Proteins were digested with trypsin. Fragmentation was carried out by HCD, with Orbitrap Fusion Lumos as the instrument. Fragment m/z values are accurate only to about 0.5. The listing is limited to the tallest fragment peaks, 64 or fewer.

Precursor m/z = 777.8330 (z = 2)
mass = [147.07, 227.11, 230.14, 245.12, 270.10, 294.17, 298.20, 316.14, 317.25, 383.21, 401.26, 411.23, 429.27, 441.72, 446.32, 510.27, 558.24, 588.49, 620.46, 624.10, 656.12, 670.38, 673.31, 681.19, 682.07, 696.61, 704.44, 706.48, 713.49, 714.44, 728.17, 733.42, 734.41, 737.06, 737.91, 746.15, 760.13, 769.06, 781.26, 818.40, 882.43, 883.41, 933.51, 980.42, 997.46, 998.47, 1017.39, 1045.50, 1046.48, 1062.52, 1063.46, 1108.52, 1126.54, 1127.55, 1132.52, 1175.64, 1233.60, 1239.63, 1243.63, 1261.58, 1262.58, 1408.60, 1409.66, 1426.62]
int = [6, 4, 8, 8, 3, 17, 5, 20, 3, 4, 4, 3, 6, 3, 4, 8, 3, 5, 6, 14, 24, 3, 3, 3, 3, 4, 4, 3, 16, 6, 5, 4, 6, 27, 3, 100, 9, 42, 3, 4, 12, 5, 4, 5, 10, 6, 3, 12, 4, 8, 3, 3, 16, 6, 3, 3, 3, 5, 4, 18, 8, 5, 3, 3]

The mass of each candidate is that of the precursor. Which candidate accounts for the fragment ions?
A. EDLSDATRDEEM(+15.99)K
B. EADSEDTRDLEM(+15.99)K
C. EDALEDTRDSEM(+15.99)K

Option C. Matching b and y ions: 9 for A, 11 for B and 22 for C.

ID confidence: secure, 99%
Fragment assignments: [(147.07, "y1"), (294.17, "y2"), (510.27, "y4"), (882.43, "y7"), (441.72, "y7++"), (997.46, "y8"), (1126.54, "y9"), (1239.63, "y10"), (620.46, "y10++"), (656.12, "y11++"), (713.49, "y12++"), (245.12, "b2"), (316.14, "b3"), (429.27, "b4"), (558.24, "b5"), (673.31, "b6"), (1045.50, "b9"), (1132.52, "b10"), (1261.58, "b11"), (980.42, "y8-NH3"), (1108.52, "y9-H2O"), (227.11, "b2-H2O"), (298.20, "b3-H2O"), (411.23, "b4-H2O"), (1243.63, "b11-H2O"), (401.26, "a4"), (1233.60, "a11"), (769.06, "precursor-H2O++"), (883.41, "y7 isotope"), (998.47, "y8 isotope"), (1046.48, "b9 isotope"), (1127.55, "y9 isotope"), (1262.58, "b11 isotope")]